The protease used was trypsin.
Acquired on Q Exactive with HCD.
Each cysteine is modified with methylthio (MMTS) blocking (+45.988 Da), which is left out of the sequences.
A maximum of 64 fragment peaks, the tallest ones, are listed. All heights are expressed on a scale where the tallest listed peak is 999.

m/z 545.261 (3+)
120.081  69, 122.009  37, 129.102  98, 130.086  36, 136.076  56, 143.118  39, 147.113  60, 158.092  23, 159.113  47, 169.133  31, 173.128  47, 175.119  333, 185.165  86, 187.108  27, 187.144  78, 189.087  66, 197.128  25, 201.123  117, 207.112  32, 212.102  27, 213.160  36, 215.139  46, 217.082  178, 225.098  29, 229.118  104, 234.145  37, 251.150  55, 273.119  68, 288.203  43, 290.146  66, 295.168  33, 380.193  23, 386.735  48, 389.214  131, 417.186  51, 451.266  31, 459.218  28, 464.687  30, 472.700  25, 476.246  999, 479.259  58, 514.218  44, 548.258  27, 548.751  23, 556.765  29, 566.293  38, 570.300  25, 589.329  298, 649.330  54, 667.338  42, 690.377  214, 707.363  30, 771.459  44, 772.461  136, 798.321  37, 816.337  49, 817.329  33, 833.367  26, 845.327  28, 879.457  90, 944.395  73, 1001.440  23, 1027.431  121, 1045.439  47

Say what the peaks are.
ion	m/z
y1-NH3	158.092
int. SV-CO	159.113
y1	175.119
int. SV	187.108
int. TI-CO	187.144
int. ST	189.087
int. TI-H2O	197.128
a2	201.123
int. TI	215.139
int. HS	225.098
b2	229.118
int. LH	251.150
y2-NH3	273.119
y2	290.146
y5^2	295.168
int. ELH	380.193
y3	389.214
a4	451.266
y4-NH3	459.218
b8^2	472.700
y4	476.246
b4	479.259
b9-H2O^2	514.218
b5	566.293
y5	589.329
b6-H2O	649.330
b6	667.338
y6	690.377
b7-H2O	798.321
b7	816.337
b8	944.395
b9-H2O	1027.431
b9	1045.439

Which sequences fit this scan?
#1 VELHSTCQTISVDR (0.99)

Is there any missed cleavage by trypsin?
None were missed.

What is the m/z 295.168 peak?
That's y5^2 at m/z 295.168, in other words the last 5 residues (ISVDR), charge 2+.

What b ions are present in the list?
b2, b4, b5, b6, b7, b8 and b9.

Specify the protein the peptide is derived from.
Transcription elongation factor SPT5 (SUPT5H, O00267), residues 734 to 747.